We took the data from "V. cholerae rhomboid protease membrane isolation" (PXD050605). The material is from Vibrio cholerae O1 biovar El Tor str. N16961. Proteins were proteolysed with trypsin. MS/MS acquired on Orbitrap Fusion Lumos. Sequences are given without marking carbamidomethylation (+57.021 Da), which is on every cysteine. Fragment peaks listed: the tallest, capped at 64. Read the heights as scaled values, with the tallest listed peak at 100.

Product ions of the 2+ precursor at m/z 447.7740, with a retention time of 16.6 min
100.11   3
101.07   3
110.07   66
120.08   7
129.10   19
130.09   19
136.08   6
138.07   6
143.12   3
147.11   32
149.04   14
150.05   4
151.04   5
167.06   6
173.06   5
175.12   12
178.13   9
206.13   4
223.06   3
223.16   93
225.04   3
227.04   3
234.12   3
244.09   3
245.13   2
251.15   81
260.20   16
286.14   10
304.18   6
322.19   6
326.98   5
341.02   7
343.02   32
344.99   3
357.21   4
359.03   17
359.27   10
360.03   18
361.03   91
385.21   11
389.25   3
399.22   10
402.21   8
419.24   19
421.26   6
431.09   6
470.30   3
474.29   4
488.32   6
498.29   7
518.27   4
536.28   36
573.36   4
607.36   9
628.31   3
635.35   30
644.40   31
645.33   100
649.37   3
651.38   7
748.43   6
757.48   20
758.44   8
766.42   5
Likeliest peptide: HLAVDVLK
Assignment confidence: confident
Calculated monoisotopic mass: 893.5335 Da
Precursor mass error: -0.0 ppm
Share of listed intensity explained: 53%
Bond coverage: 7 of 7
Species: Vibrio cholerae
Residues the ladder does not order: none
Matched peaks: 110.07 imm H, 129.10 y1-H2O, 130.09 y1-NH3, 147.11 y1, 223.16 a2, 251.15 b2, 260.20 y2, 286.14 int AVD, 304.18 b3-H2O, 322.19 b3, 359.27 y3, 385.21 int AVDV, 399.22 int LAVD, 421.26 b4, 474.29 y4, 518.27 b5-H2O, 536.28 b5, 573.36 y5, 607.36 a6, 635.35 b6, 644.40 y6, 748.43 b7, 757.48 y7
Further peaks fit a co-eluting peptide: DGAYVTLR (2+, m/z 447.74): 173.06 b2, 175.12 y1, 244.09 b3, 389.25 y3, 488.32 y4, 651.38 y5